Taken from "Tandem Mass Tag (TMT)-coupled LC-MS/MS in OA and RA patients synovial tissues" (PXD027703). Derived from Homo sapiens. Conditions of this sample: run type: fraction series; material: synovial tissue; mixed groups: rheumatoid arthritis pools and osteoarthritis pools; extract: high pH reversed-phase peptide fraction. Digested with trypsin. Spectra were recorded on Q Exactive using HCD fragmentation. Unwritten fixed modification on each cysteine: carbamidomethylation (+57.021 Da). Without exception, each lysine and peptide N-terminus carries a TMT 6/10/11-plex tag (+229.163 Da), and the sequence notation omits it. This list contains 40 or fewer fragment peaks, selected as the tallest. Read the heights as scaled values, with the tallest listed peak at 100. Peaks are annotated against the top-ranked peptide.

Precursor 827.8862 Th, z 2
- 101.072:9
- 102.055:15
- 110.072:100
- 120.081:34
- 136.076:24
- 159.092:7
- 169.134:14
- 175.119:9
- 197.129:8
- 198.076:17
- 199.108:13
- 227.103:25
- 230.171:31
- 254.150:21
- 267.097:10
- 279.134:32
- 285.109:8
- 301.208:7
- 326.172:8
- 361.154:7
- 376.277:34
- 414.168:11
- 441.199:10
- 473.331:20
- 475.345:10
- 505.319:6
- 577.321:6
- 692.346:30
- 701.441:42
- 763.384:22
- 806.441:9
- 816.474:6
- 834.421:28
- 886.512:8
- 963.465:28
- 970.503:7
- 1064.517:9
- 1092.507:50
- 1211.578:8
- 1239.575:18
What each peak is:
102.06  E immonium
110.07  H immonium
120.08  F immonium
136.08  Y immonium
230.17  tag ion
279.13  y2
301.21  b1
577.32  b3
692.35  b4
763.38  b5
834.42  b6
963.47  b7
1064.52  a8
1092.51  b8
1211.58  a9
1239.58  b9
Plausible peptides: {"AFEDAAEEFHPY": "confident, 99%"}
Calculated mass: 1653.7514 Da | Error: +3.9 ppm | Matched intensity: 58% | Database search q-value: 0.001 | Taxon: Homo sapiens